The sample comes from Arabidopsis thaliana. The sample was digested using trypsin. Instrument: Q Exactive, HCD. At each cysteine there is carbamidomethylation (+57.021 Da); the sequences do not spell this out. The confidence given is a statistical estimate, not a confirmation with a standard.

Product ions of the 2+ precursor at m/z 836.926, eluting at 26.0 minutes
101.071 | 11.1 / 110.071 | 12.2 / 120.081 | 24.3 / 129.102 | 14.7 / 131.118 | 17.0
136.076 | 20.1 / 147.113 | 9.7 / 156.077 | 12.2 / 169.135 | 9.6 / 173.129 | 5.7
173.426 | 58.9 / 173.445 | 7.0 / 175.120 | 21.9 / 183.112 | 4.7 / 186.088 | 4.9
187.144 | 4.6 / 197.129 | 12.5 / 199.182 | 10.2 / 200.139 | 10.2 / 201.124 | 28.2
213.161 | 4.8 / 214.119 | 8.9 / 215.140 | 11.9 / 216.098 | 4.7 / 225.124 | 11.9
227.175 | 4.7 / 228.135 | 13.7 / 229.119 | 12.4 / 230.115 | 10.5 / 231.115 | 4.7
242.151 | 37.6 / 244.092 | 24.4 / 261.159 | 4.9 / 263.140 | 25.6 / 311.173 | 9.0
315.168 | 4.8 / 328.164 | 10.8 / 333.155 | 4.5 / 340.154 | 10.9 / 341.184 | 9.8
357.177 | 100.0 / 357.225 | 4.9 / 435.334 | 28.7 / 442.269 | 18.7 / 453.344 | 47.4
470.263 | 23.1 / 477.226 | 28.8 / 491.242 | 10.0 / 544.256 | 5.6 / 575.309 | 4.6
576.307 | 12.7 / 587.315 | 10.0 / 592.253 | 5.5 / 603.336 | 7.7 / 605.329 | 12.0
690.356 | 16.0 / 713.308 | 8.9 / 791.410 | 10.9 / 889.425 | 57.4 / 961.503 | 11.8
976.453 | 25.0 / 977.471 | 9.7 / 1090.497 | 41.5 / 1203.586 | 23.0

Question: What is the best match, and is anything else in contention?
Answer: LQDIINSPSLDAACR
Match confidence: almost certain, 99%
Also possible: nothing close

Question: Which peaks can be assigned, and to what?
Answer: y1 +R = 175.120, y4 +AAC = 477.226, y5 +D = 592.253, y8 +PSL = 889.425, y9 +S = 976.453, y10 +N = 1090.497, y11 +I = 1203.586, b2 +LQ = 242.151, b3 +D = 357.177, b4 +I = 470.263, b2-NH3 = 225.124, b3-NH3 = 340.154, a4 = 442.269, INS internal = 315.168, imm. Q = 101.071

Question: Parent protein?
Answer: Uncharacterized protein (At1g36320, A0A654EH73), residues 250 to 264; the same sequence is also encoded elsewhere (other genes: 3).

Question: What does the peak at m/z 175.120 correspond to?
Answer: That's y1 at m/z 175.120, in other words the last residue (R), charge 1+.

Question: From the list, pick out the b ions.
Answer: b2, b3 and b4.

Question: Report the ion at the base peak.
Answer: The annotation at m/z 357.177 is b3, which stands for the first 3 residues (LQD), charge 1+.